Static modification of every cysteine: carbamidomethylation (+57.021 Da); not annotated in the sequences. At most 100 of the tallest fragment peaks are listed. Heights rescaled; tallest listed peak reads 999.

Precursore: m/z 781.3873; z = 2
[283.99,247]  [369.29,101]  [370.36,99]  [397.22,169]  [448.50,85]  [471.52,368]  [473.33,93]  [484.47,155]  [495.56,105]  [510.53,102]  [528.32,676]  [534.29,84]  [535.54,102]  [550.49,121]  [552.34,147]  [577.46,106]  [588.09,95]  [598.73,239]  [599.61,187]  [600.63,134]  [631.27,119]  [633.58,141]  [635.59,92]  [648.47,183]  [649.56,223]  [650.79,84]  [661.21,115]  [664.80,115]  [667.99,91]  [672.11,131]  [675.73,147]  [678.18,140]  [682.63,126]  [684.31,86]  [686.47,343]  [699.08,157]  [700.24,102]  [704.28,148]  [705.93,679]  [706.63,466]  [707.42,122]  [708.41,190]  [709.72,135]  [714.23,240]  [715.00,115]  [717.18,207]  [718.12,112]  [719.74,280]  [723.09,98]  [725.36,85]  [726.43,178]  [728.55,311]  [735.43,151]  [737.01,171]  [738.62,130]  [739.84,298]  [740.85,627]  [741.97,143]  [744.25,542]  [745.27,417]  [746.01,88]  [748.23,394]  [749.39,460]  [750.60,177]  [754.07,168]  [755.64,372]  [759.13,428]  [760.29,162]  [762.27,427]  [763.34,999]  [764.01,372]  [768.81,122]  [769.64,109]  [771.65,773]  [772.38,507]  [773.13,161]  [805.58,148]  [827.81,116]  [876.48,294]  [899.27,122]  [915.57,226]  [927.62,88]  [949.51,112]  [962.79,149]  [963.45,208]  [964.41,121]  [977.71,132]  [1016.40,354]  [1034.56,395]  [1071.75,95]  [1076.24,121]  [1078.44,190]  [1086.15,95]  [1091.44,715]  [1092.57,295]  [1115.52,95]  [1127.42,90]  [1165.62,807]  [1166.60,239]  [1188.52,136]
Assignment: DPAISYQTSAGPQAR [0.99]
PTMs: none
Calculated monoisotopic mass: 1560.7532 Da
Matched intensity: 25%
Backbone bonds with an ion: 7 of 14
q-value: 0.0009
Source protein: DUF1793-domain-containing protein (M408DRAFT_281196, A0A0C2WZN4)
Protein positions: 282-296
Species: Serendipita vermifera
Residues whose order the peaks leave open: D1-I4, S5-Y6, Q7-T8, Q13-R15
Fragment matches:
y11	1165.62
b11	1091.44
y5	528.32
precursor-H2O^2+	772.38
b10	1034.56
y4	471.52
y7	686.47
b11 isotope	1092.57
b8	876.48
y11 isotope	1166.60
y9	915.57
b9	963.45
b4	397.22
b12	1188.52
b9 isotope	964.41
a4	369.29

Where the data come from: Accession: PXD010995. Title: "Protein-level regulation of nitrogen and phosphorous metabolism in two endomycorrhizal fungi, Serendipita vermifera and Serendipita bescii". Derived from Serendipita vermifera MAFF 305830. Proteins were cut into peptides with trypsin. Fragment masses are of low resolution, good to about 0.5 m/z.